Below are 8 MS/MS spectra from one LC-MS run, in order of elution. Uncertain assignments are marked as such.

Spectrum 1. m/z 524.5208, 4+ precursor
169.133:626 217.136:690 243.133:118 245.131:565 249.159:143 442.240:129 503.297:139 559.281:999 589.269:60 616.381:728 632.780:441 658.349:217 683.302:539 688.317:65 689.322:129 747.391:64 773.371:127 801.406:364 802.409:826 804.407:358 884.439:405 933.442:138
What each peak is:
  442.240 y4
  747.391 y7 +PAH
  804.407 y8 +G
  933.442 y9 +E
  589.269 y11(2+) +DE
  632.780 y12(2+) +S
  683.302 y13(2+) +T
  503.297 b5
  616.381 b6 +L
Suggested sequence: GKVAFLITSDEEGPAHHGTK picked at isotope +1 (probable)
Modifications: none
Calculated mass: 2093.0542 Da
Protein match: Succinyl-diaminopimelate desuccinylase (dapE, Q88MP5)

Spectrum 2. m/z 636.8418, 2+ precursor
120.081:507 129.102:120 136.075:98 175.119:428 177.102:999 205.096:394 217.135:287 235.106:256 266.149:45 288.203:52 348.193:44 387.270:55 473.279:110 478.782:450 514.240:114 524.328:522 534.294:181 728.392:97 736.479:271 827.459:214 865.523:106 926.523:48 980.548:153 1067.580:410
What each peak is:
  175.119 y1 +R
  288.203 y2 +L
  387.270 y3 +V
  524.328 y4 +H
  736.479 y6 +VI
  865.523 y7 +E
  980.548 y8 +D
  1067.580 y9 +S
  534.294 y9(2+)
  205.096 b2 +GF
  177.102 a2
  235.106 FS internal
  120.081 imm. F
Suggested sequence: GFSDEVIHVLR picked at isotope +1 (confident)
Modifications: none
Calculated mass: 1270.6670 Da
Protein match: Acyl-[acyl-carrier-protein]--UDP-N-acetylglucosamine O-acyltransferase (lpxA, Q88MG8)

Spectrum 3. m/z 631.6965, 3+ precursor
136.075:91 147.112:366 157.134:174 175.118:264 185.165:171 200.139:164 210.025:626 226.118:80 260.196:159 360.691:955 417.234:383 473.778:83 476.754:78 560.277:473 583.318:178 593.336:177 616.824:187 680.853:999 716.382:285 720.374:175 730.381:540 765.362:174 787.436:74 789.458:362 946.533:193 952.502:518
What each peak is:
  147.112 y1 +K
  583.318 b5
  720.374 b6 +H
  360.691 b6(2+)
  417.234 b7(2+) +L
  946.533 b8 +L
  473.778 b8(2+)
Suggested sequence: RSPIEHLLALKDC(cam)LVK picked at isotope +1 (probable)
Modifications: carbamidomethylation on C13
Calculated mass: 1891.0713 Da
Protein match: tRNA U34 carboxymethyltransferase (cmoB, Q88MX8)

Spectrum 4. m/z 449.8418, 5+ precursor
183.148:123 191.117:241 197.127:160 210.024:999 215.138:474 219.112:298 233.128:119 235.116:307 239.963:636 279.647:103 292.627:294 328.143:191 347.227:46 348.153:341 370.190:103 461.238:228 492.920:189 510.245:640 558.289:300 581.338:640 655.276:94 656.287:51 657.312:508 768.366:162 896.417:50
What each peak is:
  347.227 y3 +ISK
  581.338 y5 +PH
  492.920 y13(3+)
  219.112 b2 +AF
  348.153 b3 +E
  461.238 b4 +L
  558.289 b5 +P
  191.117 a2
  655.276 PYAHDA internal
Suggested sequence: AFELPPLPYAHDALQPHISK picked at isotope +1 (probable)
Modifications: none
Calculated mass: 2243.1739 Da
Protein match: Superoxide dismutase [Fe] (sodB, Q88PD5)

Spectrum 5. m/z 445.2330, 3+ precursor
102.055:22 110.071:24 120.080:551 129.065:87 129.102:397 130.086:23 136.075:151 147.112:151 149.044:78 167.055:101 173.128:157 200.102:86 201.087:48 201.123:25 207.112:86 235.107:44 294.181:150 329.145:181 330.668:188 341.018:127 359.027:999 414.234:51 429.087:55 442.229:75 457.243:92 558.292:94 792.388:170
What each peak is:
  147.112 y1 +K
  294.181 y2 +F
  457.243 y3 +Y
  558.292 y4 +T
  792.388 y6 +SF
  129.065 b2 +AG
  200.102 b3 +A
  329.145 b4 +E
  442.229 b5 +I
  129.102 y1-18
  130.086 y1-17
  414.234 a5
  201.087 AE internal
  207.112 SF-28 internal
  235.107 SF internal
  102.055 imm. E
  120.080 imm. F
  136.075 imm. Y
Suggested sequence: AGAEIVSFTYFK picked at isotope +1 (confident)
Modifications: none
Calculated mass: 1331.6762 Da
Protein match: Elongation factor Ts (tsf, Q88MH9)

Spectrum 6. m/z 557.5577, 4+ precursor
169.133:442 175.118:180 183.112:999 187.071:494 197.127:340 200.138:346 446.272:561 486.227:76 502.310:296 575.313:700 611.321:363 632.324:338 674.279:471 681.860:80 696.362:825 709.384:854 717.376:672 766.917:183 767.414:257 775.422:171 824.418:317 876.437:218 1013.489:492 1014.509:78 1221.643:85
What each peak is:
  502.310 y5
  775.422 y7 +C(cam)I
  1221.643 y11
  611.321 y11(2+)
  709.384 y13(2+) +PV
  486.227 b5
  696.362 b7 +PL
Suggested sequence: NKGGEPLLPVMTTLC(cam)IAAGRK picked at isotope +1 (probable)
Modifications: carbamidomethylation on C15
Calculated mass: 2225.2024 Da
Protein match: ATP-dependent RNA helicase, specific for 23S rRNA (dbpA, Q88D75)

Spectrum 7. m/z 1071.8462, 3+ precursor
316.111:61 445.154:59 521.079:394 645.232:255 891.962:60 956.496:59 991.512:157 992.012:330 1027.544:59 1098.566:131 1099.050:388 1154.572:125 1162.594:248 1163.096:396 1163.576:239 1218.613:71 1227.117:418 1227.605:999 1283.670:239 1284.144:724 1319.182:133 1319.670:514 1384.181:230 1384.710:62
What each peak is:
  1027.544 y10
  991.512 y19(2+)
  1098.566 y21(2+) +DV
  1163.096 y22(2+) +Q(deam)
  1227.605 y23(2+) +E
  1284.144 y24(2+) +L
  1319.670 y25(2+) +A
  1384.181 y26(2+) +E
  316.111 b3 +DAE
  445.154 b4 +E
  645.232 b6 +EA
  1154.572 y22-17(2+)
  1218.613 y23-18(2+)
  992.012 y19(2+) M+1
Suggested sequence: DAEEEALEQ(deam)DVAEGEEAVRIPGPSEKDGIK picked at isotope +2 (possible); alternatively DAEEEALEQDVAEGEEAVRIPGPSEKDGIK picked at isotope +3 (possible)
Either deamidation, or the instrument picked a heavier isotope.
Protein match: GTPase Der (der, Q88PJ3)

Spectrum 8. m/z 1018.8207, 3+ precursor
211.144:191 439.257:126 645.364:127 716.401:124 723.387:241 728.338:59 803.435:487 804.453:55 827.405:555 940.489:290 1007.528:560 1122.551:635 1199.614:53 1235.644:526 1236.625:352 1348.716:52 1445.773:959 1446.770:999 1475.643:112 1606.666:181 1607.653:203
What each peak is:
  645.364 y5
  716.401 y6 +A
  803.435 y7 +S
  1007.528 y9 +GF
  1122.551 y10 +D
  1235.644 y11 +L
  1348.716 y12 +I
  1445.773 y13 +P
  723.387 y13(2+)
  728.338 b6
  827.405 b7 +V
  940.489 b8 +L
  1475.643 b12
  1606.666 b13 +M
  211.144 PI internal
  439.257 PILD internal
  1446.770 y13 M+1
Suggested sequence: AQHYDLVLMDC(cam)EMPILDGFSATQQLR picked at isotope +3 (probable)
Modifications: carbamidomethylation on C11
Calculated mass: 3050.4300 Da
Protein match: histidine kinase (PP_4824, Q88DK1)

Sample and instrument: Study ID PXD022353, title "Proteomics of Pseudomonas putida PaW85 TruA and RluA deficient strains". This sample is of Pseudomonas putida KT2440 origin. Sample conditions: strain: PaW85 (KT2440 isogenic); material: whole cells; genotype: rluA deletion; medium: M9 glucose + casamino acids; time: mid-log phase. Proteolytic enzyme: trypsin. For these measurements the instrument was LTQ Orbitrap XL.